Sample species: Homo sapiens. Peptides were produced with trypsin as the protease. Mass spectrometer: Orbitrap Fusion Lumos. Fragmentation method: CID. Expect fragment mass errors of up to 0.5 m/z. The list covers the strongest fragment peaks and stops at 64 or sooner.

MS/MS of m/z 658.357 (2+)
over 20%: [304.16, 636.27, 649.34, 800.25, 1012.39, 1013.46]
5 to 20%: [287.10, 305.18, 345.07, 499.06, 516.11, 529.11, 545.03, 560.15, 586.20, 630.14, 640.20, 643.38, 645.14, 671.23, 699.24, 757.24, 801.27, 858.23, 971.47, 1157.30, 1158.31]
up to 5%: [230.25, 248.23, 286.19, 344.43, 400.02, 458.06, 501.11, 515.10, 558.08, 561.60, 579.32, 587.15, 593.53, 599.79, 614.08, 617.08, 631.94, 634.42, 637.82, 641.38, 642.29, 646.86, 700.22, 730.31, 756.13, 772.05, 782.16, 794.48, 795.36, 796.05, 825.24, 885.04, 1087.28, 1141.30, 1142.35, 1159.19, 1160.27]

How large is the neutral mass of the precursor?
It comes to 1314.699 Da, via (m/z − 1.00728) × 2.

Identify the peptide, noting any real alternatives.
- (tmt)-DLGALTPDER [0.99]

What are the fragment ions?
y2 = 304.16, y4 = 516.11, y5 = 617.08, y6 = 730.31, y8 = 858.23, y9 = 971.47, b1 = 345.07, b2 = 458.06, b3 = 515.10, b4 = 586.20, b5 = 699.24, b6 = 800.25, b8 = 1012.39, y2-NH3 = 287.10, y4-NH3 = 499.06, a5 = 671.23, precursor-H2O^2 = 649.34, b4 isotope = 587.15, b5 isotope = 700.22, b8 isotope = 1013.46

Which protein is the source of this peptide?
Putative ATP-dependent RNA helicase DHX57 (DHX57, Q6P158), residues 1042 to 1051.